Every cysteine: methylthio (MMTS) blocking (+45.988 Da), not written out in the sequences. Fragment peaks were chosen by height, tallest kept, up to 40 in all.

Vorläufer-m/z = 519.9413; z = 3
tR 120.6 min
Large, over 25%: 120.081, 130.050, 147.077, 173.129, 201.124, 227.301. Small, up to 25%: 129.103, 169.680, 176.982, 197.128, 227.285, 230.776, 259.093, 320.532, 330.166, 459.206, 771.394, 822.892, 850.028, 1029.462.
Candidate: SLEEIQALLNNSVQ
Assignment confidence: very likely, 90%
Modified residues: none
Monoisotopic mass: 1556.8046 Da
Error: -1.6 ppm
Matched intensity: 58%
Neutral mass: 1556.802 Da
Peaks accounted for:
| m/z | ion |
|---|---|
| 147.077 | y1 |
| 201.124 | b2 |
| 330.166 | b3 |
| 459.206 | b4 |
| 771.394 | b7 |
| 130.050 | y1-NH3 |
| 173.129 | a2 |
| 259.093 | int. EE |

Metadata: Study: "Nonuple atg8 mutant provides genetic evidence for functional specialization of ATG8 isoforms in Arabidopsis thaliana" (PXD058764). Species sampled: Arabidopsis thaliana. Protease: trypsin. Spectra from Orbitrap Exploris 480, fragmentation method HCD.